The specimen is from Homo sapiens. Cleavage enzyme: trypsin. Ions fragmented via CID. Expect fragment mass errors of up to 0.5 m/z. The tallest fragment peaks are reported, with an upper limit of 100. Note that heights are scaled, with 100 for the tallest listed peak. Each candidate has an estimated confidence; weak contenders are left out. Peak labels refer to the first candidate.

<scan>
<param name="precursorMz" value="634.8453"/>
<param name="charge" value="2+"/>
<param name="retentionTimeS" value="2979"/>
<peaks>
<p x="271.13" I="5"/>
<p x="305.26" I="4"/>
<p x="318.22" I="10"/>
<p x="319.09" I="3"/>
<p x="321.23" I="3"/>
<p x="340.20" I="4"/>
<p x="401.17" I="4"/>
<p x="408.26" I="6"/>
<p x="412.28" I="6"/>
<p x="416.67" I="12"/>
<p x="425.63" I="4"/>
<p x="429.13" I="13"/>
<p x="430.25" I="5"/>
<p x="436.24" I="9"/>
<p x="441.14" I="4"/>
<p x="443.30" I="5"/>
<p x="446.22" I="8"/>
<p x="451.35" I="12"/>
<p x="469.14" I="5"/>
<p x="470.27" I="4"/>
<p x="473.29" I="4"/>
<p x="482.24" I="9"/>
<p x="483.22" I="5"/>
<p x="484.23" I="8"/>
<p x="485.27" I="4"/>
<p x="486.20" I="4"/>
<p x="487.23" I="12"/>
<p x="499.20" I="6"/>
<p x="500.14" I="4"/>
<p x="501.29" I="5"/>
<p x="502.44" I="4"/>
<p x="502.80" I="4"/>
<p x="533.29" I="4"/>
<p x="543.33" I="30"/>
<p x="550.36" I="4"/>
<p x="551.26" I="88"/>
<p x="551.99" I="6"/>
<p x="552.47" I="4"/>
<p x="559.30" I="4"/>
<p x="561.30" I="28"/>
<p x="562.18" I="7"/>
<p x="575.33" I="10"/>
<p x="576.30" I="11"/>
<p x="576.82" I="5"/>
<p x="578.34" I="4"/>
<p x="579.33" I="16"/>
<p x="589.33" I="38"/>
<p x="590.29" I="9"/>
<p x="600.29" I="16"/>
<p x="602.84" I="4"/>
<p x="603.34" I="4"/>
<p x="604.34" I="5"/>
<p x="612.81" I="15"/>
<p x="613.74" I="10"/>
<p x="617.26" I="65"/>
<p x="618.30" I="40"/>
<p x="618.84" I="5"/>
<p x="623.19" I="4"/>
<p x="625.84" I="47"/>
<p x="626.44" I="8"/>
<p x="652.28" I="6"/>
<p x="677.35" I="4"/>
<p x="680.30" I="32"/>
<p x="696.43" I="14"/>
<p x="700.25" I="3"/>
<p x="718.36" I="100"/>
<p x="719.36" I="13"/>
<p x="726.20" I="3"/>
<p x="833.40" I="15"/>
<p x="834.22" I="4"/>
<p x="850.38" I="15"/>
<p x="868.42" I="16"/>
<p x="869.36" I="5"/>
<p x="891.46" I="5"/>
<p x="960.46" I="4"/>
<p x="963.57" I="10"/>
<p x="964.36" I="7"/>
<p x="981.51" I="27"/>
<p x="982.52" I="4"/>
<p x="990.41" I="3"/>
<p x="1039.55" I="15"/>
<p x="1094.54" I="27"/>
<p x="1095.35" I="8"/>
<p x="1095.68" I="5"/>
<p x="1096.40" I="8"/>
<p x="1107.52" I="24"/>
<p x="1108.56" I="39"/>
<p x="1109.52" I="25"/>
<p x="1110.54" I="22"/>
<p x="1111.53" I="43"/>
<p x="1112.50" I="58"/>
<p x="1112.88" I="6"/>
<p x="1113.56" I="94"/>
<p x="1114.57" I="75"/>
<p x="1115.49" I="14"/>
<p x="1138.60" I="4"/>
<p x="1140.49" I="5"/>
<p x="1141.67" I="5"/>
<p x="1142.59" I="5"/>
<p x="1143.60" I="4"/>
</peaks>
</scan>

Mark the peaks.
401.17 y3+; 589.33 y5+; 718.36 y6+; 833.40 y7+; 436.24 b1+; 551.26 b2+; 680.30 b3+; 868.42 b5+; 981.51 b6+; 1094.54 b7+; 271.13 y2-NH3+; 484.23 y4-H2O+; 533.29 b2-H2O+; 850.38 b5-H2O+; 408.26 a1+; 652.28 a3+; 625.84 prec-H2O++; 590.29 y5+ iso1; 719.36 y6+ iso1; 834.22 y7+ iso1; 869.36 b5+ iso1; 982.52 b6+ iso1; 1095.35 b7+ iso1

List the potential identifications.
[TMTpro]-MDESTLLR
Posterior probability: 99%